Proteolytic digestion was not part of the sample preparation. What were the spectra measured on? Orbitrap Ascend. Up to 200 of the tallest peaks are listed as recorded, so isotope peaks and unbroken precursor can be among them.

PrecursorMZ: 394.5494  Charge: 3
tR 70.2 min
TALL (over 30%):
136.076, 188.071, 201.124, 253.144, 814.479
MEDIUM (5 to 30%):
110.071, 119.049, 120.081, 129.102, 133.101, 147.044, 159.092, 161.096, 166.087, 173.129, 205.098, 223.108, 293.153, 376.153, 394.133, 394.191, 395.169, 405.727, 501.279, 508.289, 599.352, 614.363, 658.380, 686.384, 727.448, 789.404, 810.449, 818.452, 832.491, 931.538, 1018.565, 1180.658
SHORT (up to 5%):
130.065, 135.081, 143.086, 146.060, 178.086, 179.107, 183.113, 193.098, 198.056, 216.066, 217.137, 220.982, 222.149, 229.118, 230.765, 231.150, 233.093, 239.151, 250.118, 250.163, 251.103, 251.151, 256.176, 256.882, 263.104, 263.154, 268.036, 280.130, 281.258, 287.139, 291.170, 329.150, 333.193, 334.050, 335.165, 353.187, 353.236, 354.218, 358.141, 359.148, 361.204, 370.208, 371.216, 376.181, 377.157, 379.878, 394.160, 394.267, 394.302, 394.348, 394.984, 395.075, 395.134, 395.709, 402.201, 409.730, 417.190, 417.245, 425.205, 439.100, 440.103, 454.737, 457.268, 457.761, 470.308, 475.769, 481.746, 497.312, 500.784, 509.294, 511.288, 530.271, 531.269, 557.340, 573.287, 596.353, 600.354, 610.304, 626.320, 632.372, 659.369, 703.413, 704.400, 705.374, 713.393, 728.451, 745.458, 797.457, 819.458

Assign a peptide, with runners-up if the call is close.
  YSLLRSEKW: 0.99

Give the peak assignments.
imm(Y) 136.076, imm(W) 159.092, y1+ 205.098, a2+ 223.108, b2-H2O+ 233.093, b2+ 251.103, y2+ 333.193, y5++ 353.187, y6++ 409.730, y7-H2O++ 457.268, y7-NH3++ 457.761, SLLR internal 470.308, y8-H2O++ 500.784, y8-NH3++ 501.279, y5+ 705.374, y6+ 818.452, y6+ isotope 819.458, y7+ 931.538, y8+ 1018.565

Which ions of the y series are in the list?
y1, y2, y5, y6, y7 and y8.

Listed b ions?
b2.